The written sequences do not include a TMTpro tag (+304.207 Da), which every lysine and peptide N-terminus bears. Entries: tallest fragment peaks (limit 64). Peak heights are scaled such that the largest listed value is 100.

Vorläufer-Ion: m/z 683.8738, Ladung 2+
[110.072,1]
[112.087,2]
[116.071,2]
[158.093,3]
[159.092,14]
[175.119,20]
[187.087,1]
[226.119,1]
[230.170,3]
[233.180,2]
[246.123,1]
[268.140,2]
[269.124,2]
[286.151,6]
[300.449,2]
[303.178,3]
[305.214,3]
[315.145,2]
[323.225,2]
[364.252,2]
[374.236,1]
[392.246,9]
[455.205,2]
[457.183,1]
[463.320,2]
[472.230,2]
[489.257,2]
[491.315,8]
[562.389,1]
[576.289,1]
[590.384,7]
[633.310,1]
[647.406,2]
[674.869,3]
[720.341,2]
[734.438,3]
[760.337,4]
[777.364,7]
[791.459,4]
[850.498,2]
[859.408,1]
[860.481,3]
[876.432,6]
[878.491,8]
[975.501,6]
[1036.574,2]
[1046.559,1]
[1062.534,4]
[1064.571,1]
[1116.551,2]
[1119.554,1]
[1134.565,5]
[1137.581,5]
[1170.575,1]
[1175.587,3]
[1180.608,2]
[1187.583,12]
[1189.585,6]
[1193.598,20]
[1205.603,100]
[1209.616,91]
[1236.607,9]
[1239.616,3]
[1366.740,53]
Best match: SVVGSGSWQR
Probability: 0.99
Calculated monoisotopic mass: 1365.7326 Da
Cleavages seen: 9 of 9
From protein: Myomesin-2 (MYOM2, P54296)
Position in protein: 549-558
Species: Homo sapiens
Ion assignments: precursor 1366.740, y1 175.119, W immonium 159.092, b1 392.246, b7 878.491, b2 491.315, y7 777.364, b3 590.384, y8 876.432, y9 975.501, y2-17 286.151, y7-17 760.337, b6 791.459, b7-18 860.481, b5 734.438, precursor-18^2+ 674.869, y1-17 158.093, intact tag 305.214, y2 303.178, y3-17 472.230, a7 850.498, R-17 immonium 112.087, b4 647.406, y3 489.257, y6 720.341, a2 463.320, a1 364.252, a8 1036.574, y5 633.310, y8-17 859.408, y4 576.289, b8-18 1046.559, a3 562.389, b8 1064.571

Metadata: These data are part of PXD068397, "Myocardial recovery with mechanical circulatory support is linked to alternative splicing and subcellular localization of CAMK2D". Taxon: Homo sapiens. For digestion, trypsin was used. Instrument used: Q Exactive HF-X. Multiply charged fragments may be listed at their singly charged m/z, since the data were charge-deconvoluted.